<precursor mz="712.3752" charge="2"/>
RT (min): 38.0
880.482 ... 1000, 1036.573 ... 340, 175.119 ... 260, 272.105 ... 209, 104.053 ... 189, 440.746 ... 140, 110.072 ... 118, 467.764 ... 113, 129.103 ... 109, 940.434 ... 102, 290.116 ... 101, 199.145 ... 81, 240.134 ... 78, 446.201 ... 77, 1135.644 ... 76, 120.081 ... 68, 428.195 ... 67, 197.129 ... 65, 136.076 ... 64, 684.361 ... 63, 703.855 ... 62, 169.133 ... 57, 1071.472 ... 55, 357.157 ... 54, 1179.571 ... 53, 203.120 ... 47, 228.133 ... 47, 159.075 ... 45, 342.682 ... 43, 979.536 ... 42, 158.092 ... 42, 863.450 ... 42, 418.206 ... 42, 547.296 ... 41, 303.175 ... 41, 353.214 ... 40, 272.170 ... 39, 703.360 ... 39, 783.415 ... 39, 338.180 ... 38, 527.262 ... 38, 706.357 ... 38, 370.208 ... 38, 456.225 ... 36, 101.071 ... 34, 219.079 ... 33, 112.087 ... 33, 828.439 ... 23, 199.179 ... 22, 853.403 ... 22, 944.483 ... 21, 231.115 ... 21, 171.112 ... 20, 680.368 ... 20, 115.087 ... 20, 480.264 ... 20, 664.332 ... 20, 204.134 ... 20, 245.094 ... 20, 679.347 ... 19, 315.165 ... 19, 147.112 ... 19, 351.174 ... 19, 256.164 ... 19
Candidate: GAVFDRVQAFSAR (prob. 90%)
Modified residues: none
Precursor error: -0.7 ppm
Explained intensity: 17%
Observed mass: 1422.736 Da
Marked peaks:
175.119: y1
467.764: y8^2
120.081: imm. F
703.855: precursor-NH3^2
1179.571: y10-NH3
228.133: b3
158.092: y1-NH3
703.360: precursor-H2O^2
101.071: a2
112.087: imm. R-NH3
944.483: b9
480.264: y4
679.347: y6

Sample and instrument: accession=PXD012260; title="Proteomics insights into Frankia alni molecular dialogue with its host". Taxon: Frankia alni ACN14a. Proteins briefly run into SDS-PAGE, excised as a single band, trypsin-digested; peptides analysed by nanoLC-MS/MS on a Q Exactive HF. Recorded for this sample: strain: ACN14a. Digestion protease: trypsin.